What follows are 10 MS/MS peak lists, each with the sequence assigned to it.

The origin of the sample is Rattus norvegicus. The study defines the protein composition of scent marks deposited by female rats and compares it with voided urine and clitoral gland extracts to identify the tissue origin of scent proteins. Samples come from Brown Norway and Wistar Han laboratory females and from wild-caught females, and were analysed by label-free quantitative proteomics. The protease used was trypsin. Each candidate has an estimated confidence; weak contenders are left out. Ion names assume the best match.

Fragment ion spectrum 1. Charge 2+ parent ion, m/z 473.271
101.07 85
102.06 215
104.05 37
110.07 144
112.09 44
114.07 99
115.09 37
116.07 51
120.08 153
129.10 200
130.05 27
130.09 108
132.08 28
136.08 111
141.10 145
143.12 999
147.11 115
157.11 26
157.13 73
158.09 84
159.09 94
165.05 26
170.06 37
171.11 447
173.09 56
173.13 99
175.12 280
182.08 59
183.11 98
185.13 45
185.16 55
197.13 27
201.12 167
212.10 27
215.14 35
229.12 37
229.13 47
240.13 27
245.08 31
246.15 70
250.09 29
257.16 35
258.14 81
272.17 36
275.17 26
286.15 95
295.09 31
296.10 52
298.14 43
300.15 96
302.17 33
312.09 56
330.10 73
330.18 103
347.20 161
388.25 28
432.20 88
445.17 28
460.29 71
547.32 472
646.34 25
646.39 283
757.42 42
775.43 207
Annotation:
y1	175.12
y2	246.15
y3	347.20
y4	460.29
y5	547.32
y6	646.39
y7	775.43
b2	171.11
b3	300.15
y1-H2O	157.11
y1-NH3	158.09
y2-NH3	229.13
y3-NH3	330.18
y7-H2O	757.42
a2	143.12
internal-TA	173.09
internal-SI-CO	173.13
internal-SI-H2O	183.11
internal-IT-H2O	197.13
internal-SI	201.12
internal-IT	215.14
internal-EV	229.12
internal-SIT	302.17
imm(E)	102.06
imm(R-NH3)	112.09
Match: GLEVSITAR [very strong]

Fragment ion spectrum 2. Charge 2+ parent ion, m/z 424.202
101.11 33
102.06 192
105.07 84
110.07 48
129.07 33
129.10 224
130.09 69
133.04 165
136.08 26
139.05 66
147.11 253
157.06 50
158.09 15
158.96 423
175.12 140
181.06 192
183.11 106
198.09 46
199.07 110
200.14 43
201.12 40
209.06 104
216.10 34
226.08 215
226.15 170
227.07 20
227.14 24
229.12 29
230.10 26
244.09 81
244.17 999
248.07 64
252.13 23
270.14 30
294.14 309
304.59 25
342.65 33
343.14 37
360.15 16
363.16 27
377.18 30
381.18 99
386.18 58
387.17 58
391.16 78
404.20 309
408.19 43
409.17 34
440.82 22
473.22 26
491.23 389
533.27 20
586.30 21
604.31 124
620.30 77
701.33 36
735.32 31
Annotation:
y1	147.11
y2	244.17
y3	404.20
y4	491.23
y5	604.31
b2	244.09
y1-H2O	129.10
y1-NH3	130.09
y2-H2O	226.15
y2-NH3	227.14
y3-H2O	386.18
y3-NH3	387.17
y4-H2O	473.22
y5-H2O	586.30
y5-NH3 2+	294.14
y6-NH3	701.33
b2-H2O	226.08
b2-NH3	227.07
a1	102.06
a2	216.10
internal-LS-H2O	183.11
internal-LS	201.12
internal-SC[Carbamidomethyl]	248.07
imm(K)	101.11
imm(C(cam))	133.04
Match: ENLSC[Carbamidomethyl]PK [very strong]

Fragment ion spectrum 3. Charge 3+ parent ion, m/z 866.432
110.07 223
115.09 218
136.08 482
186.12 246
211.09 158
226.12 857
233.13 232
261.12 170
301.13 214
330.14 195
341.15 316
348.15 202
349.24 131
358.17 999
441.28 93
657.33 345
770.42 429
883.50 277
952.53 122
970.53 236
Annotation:
y2	261.12
y3	358.17
b2	301.13
b6	657.33
b7	770.42
b8	883.50
b9	970.53
y3-NH3	341.15
b9-H2O	952.53
internal-PQ	226.12
internal-SPY-H2O	330.14
internal-SPY	348.15
imm(H)	110.07
imm(Y)	136.08
Match: HYTIAALLSPYSYSTTAVVSNPQN [strong]

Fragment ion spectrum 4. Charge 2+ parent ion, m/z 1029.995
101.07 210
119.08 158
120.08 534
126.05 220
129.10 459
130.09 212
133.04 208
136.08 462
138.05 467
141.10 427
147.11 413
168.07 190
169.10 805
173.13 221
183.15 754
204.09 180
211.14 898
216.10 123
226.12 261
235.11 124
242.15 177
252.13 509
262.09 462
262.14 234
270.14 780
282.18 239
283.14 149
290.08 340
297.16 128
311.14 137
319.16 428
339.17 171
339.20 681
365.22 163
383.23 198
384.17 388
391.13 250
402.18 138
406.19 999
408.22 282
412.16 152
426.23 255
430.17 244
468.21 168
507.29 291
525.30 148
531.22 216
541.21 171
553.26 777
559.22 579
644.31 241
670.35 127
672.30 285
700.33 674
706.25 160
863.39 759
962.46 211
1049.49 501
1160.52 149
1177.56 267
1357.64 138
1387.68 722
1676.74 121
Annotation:
y1	147.11
y2	262.14
y3	319.16
y4	406.19
y5	553.26
y6	700.33
y7	863.39
y8	962.46
y9	1049.49
y10	1177.56
y12	1387.68
b2	211.14
b3	282.18
b4	383.23
b6	672.30
y1-H2O	129.10
y1-NH3	130.09
y10-NH3	1160.52
b4-H2O	365.22
a2	183.15
a6	644.31
internal-PA-CO	141.10
internal-PA	169.10
internal-QS	216.10
internal-FS	235.11
internal-IQ	242.15
internal-PAT-H2O	252.13
internal-TC[Carbamidomethyl]	262.09
internal-PAT	270.14
internal-YF-CO	283.14
internal-C[Carbamidomethyl]E	290.08
internal-YF	311.14
internal-PIQ	339.20
internal-TC[Carbamidomethyl]E	391.13
internal-PIQS	426.23
internal-PATC[Carbamidomethyl]	430.17
internal-PIQSV	525.30
internal-PATC[Carbamidomethyl]E	559.22
imm(Q)	101.07
imm(F)	120.08
imm(C(cam))	133.04
imm(Y)	136.08
Match: IPATC[Carbamidomethyl]EPIQSVYFFSGDK [very strong]

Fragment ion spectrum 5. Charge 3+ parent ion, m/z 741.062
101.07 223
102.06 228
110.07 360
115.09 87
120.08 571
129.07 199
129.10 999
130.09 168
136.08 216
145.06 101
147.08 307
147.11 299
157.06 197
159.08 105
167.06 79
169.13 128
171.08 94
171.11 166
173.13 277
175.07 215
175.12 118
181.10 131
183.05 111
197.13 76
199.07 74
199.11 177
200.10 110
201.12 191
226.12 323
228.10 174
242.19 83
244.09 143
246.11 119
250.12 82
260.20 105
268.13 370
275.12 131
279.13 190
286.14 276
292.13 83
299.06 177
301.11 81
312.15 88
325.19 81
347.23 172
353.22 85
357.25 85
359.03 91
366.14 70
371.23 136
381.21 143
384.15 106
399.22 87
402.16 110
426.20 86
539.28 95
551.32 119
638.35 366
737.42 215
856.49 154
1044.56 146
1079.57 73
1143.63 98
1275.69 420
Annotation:
y1	147.11
y2	260.20
y3	347.23
y5	551.32
y6	638.35
y7	737.42
y10	1079.57
y12	1275.69
b2	175.07
y1-H2O	129.10
y1-NH3	130.09
y2-H2O	242.19
b2-H2O	157.06
b3-H2O	244.09
b4-H2O	301.11
b5-H2O	402.16
a2	147.08
internal-SGT-H2O	228.10
internal-SGT	246.11
internal-PTS-H2O	268.13
internal-PTS	286.14
internal-SGF	292.13
internal-PVD	312.15
internal-PTSI	399.22
internal-PVDN	426.20
internal-PVDNL	539.28
imm(F)	120.08
Match: SSSGTPTSIKPVDNLVSGFSLK [strong]

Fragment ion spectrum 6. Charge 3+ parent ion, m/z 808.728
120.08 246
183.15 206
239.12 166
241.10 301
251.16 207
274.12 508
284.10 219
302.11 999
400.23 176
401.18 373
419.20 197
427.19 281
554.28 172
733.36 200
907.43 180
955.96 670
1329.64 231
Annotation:
y3	400.23
y6	733.36
y11	1329.64
y15 2+	907.43
y16 2+	955.96
b2	302.11
b3	401.18
b2-H2O	284.10
a2	274.12
imm(F)	120.08
Match: DWVIPPINC[Carbamidomethyl]PENQKGEFPQR [strong]

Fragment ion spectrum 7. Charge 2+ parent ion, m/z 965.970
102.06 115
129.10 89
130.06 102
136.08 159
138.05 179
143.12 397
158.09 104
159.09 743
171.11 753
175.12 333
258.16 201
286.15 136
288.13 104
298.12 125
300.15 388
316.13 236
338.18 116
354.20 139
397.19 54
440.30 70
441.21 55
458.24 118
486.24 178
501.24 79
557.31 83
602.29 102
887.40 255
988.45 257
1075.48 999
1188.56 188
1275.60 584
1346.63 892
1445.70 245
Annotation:
y1	175.12
y2	338.18
y3	501.24
y4	602.29
y8	887.40
y9	988.45
y10	1075.48
y11	1188.56
y12	1275.60
y13	1346.63
y14	1445.70
b2	171.11
b3	300.15
b4	486.24
y1-NH3	158.09
a2	143.12
a4	458.24
internal-WV-CO	258.16
internal-WV	286.15
internal-EW-CO	288.13
internal-EW-H2O	298.12
internal-EW	316.13
imm(E)	102.06
imm(Y)	136.08
imm(W)	159.09
Match: GLEWVASISTGGGNTYYR [very strong]

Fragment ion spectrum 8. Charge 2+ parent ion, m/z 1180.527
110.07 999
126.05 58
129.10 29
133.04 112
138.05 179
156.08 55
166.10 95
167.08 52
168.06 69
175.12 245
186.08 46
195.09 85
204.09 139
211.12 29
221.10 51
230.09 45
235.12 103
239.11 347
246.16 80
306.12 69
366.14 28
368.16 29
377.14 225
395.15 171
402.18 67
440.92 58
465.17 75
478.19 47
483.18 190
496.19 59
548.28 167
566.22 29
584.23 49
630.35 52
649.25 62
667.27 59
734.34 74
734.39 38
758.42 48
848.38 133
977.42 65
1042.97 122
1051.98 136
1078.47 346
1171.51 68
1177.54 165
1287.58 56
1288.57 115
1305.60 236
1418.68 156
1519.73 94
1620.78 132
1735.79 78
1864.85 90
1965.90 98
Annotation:
y1	175.12
y2	246.16
y5	548.28
y7	734.34
y8	848.38
y9	977.42
y10	1078.47
y11	1177.54
y12	1305.60
y13	1418.68
y14	1519.73
y15	1620.78
y16	1735.79
y17	1864.85
y18	1965.90
y19 2+	1051.98
b3	395.15
b4	496.19
y12-H2O	1287.58
y12-NH3	1288.57
y19-H2O 2+	1042.97
b3-H2O	377.14
b4-H2O	478.19
a1	133.04
a2	230.09
precursor-H2O 2+	1171.51
internal-HT-CO	211.12
internal-HT-H2O	221.10
internal-PH	235.12
internal-HT	239.11
internal-HTE	368.16
internal-HTED	483.18
imm(H)	110.07
Match: C[Carbamidomethyl]PHTEDTTIQVTENGESSQAR [very strong]

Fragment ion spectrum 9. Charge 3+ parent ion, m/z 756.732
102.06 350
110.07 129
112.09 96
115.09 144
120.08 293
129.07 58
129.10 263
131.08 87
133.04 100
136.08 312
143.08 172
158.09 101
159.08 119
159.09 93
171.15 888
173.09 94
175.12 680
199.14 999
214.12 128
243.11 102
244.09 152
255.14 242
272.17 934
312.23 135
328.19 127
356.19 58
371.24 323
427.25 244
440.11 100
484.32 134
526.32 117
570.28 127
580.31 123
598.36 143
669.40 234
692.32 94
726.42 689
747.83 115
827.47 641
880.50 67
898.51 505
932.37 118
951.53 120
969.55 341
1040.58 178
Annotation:
y1	175.12
y2	272.17
y3	371.24
y4	484.32
y5	598.36
y6	669.40
y7	726.42
y8	827.47
y9	898.51
y10	969.55
y11	1040.58
b2	199.14
b3	312.23
b4	427.25
b5	526.32
y1-NH3	158.09
y2-NH3	255.14
y9-H2O	880.50
y10-H2O	951.53
a2	171.15
internal-AA-CO	115.09
internal-GA	129.07
internal-TG-CO	131.08
internal-AA	143.08
internal-TG	159.08
internal-AT	173.09
internal-VN	214.12
internal-GAN	243.11
internal-NE	244.09
internal-VLD	328.19
internal-GANL	356.19
imm(E)	102.06
imm(R-NH3)	112.09
Match: VVLDVNETGTEAAAATGANLVPR [very strong]

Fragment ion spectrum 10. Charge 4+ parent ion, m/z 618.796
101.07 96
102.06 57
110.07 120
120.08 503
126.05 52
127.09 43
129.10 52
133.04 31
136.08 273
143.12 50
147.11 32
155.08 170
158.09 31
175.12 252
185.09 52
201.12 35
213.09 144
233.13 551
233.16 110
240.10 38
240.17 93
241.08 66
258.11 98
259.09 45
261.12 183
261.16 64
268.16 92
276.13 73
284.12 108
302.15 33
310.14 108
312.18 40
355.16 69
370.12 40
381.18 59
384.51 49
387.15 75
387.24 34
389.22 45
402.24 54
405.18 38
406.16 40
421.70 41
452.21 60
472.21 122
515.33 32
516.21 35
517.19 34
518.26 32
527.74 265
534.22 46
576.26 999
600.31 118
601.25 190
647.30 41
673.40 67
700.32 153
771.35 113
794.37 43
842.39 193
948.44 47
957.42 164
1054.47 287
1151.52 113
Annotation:
y1	175.12
y2	312.18
y3	472.21
y4	601.25
y5	700.32
y6	771.35
y7	842.39
y7 2+	421.70
y8	957.42
y9	1054.47
y9 2+	527.74
y10	1151.52
y10 2+	576.26
y10 3+	384.51
b2	261.16
b3	389.22
b4	518.26
b5	647.30
b6	794.37
b8	948.44
y1-NH3	158.09
a2	233.16
internal-PG-CO	127.09
internal-PG	155.08
internal-PD-CO	185.09
internal-PD	213.09
internal-PY-CO	233.13
internal-QE-H2O	240.10
internal-EE-H2O	241.08
internal-QE	258.11
internal-EE	259.09
internal-PY	261.12
internal-PGI	268.16
internal-FQ	276.13
internal-PDA	284.12
internal-FPG	302.15
internal-PPD	310.14
internal-PDAA	355.16
internal-PPDA	381.18
internal-QEE	387.15
internal-FQE	405.18
internal-EEF	406.16
internal-PPDAA	452.21
internal-FQEE	534.22
imm(Q)	101.07
imm(E)	102.06
imm(H)	110.07
imm(F)	120.08
imm(C(cam))	133.04
imm(Y)	136.08
Match: LFQEEFPGIPYPPDAAVEC[Carbamidomethyl]HR [very strong]